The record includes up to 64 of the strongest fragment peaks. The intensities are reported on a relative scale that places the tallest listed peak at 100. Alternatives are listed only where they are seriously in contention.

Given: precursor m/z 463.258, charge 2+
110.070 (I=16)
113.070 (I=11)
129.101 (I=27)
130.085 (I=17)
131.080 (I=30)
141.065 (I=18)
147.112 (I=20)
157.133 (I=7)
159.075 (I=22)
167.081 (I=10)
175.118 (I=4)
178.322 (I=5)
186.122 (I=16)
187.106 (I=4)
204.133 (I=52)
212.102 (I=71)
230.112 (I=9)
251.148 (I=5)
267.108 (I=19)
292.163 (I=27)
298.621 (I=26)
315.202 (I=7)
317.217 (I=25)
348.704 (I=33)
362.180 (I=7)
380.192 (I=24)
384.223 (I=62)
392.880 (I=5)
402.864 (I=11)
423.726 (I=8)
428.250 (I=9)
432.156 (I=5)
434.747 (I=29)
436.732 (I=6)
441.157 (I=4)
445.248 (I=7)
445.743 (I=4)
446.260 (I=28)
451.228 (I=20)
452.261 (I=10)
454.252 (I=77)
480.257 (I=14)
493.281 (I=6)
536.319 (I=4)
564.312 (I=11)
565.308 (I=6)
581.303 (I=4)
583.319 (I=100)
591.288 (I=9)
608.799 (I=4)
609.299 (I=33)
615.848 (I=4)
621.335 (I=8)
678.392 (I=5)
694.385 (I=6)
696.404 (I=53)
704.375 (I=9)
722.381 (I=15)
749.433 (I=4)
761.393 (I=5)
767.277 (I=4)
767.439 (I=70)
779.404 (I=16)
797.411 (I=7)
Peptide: GTALHEIGK [99%]
Elemental formula: C40H68N12O13
Monoisotopic mass: 924.5029 Da
Matched intensity: 86%
Peptide ends: one end was not made by the enzyme
Explained peaks:
583.32 → y5
454.25 → precursor-H2O++
212.10 → b3-H2O
767.44 → y7
384.22 → y7++
696.40 → y6
204.13 → y2
348.70 → y6++
609.30 → b6
131.08 → a2
434.75 → y8++
446.26 → y4
129.10 → y1-H2O
292.16 → y5++
317.22 → y3
380.19 → int(LHE)
159.08 → b2
147.11 → y1
451.23 → int(ALHE)
267.11 → int(HE)
141.07 → b2-H2O
130.09 → y1-NH3
779.40 → b8
110.07 → Imm-H
186.12 → y2-H2O
722.38 → b7
480.26 → b5
452.26 → a5
704.38 → b7-H2O
591.29 → b6-H2O
230.11 → b3
428.25 → y4-H2O
362.18 → int(LHE-H2O)
565.31 → y5-H2O
694.39 → a7
678.39 → y6-H2O
251.15 → int(LH)
761.39 → b8-H2O
581.30 → a6
187.11 → y2-NH3
749.43 → y7-H2O

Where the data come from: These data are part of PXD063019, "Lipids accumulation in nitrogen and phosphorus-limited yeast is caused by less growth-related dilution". Species in the dataset: Yarrowia lipolytica and Rhodotorula toruloides. Sample details: strain: IFO0880; material: cells; method: label-free data-dependent acquisition, Orbitrap Fusion Lumos. Protease used: trypsin. Ion dissociation was performed by HCD.